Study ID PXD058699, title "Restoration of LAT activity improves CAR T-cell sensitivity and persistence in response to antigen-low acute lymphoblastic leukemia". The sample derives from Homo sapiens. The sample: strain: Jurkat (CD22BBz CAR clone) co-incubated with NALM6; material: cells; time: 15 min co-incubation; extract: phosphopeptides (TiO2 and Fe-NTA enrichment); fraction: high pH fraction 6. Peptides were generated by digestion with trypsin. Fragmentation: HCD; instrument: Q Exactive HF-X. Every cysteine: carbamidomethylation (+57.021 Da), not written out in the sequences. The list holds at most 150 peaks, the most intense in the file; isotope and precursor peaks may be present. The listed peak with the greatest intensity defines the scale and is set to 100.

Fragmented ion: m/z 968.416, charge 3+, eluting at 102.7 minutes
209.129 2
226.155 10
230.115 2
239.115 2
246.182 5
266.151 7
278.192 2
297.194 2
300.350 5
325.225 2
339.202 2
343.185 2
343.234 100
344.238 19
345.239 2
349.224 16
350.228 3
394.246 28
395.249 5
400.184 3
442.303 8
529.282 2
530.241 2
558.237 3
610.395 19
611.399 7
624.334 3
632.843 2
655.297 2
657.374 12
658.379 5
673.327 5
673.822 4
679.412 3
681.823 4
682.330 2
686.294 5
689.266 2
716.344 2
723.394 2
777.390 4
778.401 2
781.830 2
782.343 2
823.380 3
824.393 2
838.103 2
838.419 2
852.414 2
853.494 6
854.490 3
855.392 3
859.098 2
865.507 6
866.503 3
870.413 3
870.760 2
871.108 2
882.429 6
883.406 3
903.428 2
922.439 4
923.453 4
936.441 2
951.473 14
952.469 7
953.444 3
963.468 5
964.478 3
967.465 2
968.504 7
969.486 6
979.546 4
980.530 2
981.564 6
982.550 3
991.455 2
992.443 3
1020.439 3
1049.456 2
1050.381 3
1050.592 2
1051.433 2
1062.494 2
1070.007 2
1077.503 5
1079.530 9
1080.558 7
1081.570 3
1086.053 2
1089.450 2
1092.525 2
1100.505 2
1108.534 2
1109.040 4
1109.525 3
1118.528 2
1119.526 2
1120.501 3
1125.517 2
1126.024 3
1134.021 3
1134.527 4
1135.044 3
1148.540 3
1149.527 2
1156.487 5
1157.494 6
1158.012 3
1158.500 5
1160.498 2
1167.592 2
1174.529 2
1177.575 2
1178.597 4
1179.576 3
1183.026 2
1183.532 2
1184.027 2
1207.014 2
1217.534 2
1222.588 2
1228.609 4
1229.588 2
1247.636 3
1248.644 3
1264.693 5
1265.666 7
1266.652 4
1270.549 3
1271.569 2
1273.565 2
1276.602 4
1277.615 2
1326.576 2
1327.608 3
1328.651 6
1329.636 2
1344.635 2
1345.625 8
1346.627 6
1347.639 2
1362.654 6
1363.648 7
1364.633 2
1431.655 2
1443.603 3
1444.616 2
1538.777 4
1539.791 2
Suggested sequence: KPPAPPS[Phospho]PVQS[Phospho]QS[Phospho]PSTNWS[Phospho]PAVPVK
Match probability: 90%
Molecular formula: C117H187N31O47P4; Monoisotopic mass: 2902.2146 Da; Bonds covered: 13 of 24; Source protein: Serine/arginine repetitive matrix protein 1 (SRRM1, Q8IYB3); Organism: Homo sapiens; Neutral mass: 2902.226 Da; Residues whose order the peaks leave open: K1-P2, P3-A4, P5-P8, S11-S13, P14-T16, P20-A21, V24-K25
Fragment matches: 209.129: b2-NH3, 226.155: b2, 246.182: y2, 266.151: internal-PPA, 325.225: y3-H2O, 343.234: y3, 344.238: y3+i, 345.239: y3+2i, 394.246: b4, 395.249: b4+i, 400.184: internal-PSTN, 442.303: y4, 558.237: internal-PPS[Phospho]PV, 610.395: y6, 611.399: y6+i, 632.843: y12-H3PO4^2, 657.374: b7-H3PO4, 658.379: b7-H3PO4+i, 679.412: y7-H3PO4, 681.823: y12^2, 682.330: y12^2+i, 686.294: internal-PPS[Phospho]PVQ, 716.344: y13-H3PO4^2, 777.390: y7, 852.414: b8, 853.494: b9-H3PO4, 854.490: b9-H3PO4+i, 865.507: y8-H3PO4, 951.473: b9, 952.469: b9+i, 963.468: y8, 964.478: y8+i, 979.546: y9-H3PO4, 981.564: b10-H3PO4, 1062.494: b10-NH3, 1077.503: y9, 1079.530: b10, 1148.540: b11-H3PO4, 1276.602: b12-H3PO4, 1277.615: b12-H3PO4+i, 1344.635: y12-H2O, 1345.625: y12-NH3, 1346.627: y12-NH3+i, 1347.639: y12-NH3+2i, 1362.654: y12, 1363.648: y12+i, 1431.655: y13-H3PO4, 1443.603: b13-H3PO4, 1444.616: b13-H3PO4+i